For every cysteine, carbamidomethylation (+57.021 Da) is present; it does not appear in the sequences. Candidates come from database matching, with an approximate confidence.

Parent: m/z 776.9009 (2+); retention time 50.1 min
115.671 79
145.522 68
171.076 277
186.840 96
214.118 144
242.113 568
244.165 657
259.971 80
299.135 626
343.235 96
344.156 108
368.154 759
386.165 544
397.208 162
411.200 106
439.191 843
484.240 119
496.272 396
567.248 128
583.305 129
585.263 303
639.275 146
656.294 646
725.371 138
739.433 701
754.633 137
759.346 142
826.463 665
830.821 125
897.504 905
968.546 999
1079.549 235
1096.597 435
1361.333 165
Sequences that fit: {"[+26.0157]-SGAGSAQAASPGLEVPK": "strong, 90%"}
Modified residues: an acetaldehyde adduct on the N-terminus; Calculated mass: 1551.7893 Da; Matched intensity: 86%; Backbone bonds with an ion: 11 of 16; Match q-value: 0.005; Observed mass: 1551.787 Da; Order taken from the database: S1-G2, P11-E14, P16-K17
Interpreted peaks: 968.55 y10, 897.50 y9, 439.19 b6-18, 368.15 b5-18, 739.43 y7, 826.46 y8, 244.17 y2, 656.29 b8, 299.14 b4, 242.11 b3, 386.17 b5, 1096.60 y11, 496.27 PGLEV internal, 585.26 b7, 171.08 b2, 397.21 PGLE internal, 639.28 b8-17, 214.12 a3, 567.25 b7-18, 344.16 GSAQ internal, 343.24 y3

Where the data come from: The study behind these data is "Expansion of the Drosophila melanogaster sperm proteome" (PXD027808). Organism of origin: Drosophila melanogaster. Conditions of this sample: strain: w1118; material: sperm from seminal vesicles; time: 7 days old; medium: cornmeal medium. Protein cleavage by trypsin. The instrument was Q Exactive.